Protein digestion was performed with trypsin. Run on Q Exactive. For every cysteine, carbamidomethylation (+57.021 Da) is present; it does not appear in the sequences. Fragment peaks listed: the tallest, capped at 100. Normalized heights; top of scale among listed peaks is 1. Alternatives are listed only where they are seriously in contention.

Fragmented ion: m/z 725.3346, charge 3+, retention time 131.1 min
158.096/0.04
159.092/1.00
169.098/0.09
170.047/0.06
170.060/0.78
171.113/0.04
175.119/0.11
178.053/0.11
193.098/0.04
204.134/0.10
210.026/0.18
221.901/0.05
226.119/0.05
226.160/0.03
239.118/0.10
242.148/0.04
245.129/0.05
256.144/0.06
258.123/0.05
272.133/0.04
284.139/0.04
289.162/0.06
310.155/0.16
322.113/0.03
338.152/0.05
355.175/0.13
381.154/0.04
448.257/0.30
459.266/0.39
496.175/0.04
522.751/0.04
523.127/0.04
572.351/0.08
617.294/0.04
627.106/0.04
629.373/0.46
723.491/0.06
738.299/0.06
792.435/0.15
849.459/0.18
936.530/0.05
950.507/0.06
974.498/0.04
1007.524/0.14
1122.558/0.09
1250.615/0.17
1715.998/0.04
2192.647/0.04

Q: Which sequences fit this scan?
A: WPAWMDHGADGTGYGIGLNR
Reliability: near certain

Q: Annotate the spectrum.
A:
| m/z | ion |
|---|---|
| 175.119 | y1 |
| 289.162 | y2 |
| 459.266 | y4 |
| 572.351 | y5 |
| 629.373 | y6 |
| 792.435 | y7 |
| 849.459 | y8 |
| 950.507 | y9 |
| 1007.524 | y10 |
| 1122.558 | y11 |
| 1250.615 | y13 |
| 284.139 | b2 |
| 355.175 | b3 |
| 272.133 | y2-NH3 |
| 617.294 | y13-NH3++ |
| 256.144 | a2 |
| 169.098 | int(PA) |
| 171.113 | int(GI) |
| 258.123 | int(AW) |
| 381.154 | int(DHGA) |
| 738.299 | int(PAWMDH) |
| 159.092 | imm W |

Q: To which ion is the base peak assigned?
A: The peak at m/z 159.092 belongs to imm W, i.e. the immonium ion of tryptophan.

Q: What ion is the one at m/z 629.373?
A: Assignment for m/z 629.373: y6, i.e. the last 6 residues (GIGLNR), charge 1+.

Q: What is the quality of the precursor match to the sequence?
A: The theoretical m/z is 725.3339, which gives an error of +0.9 ppm.

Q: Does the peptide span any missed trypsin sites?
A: It has none.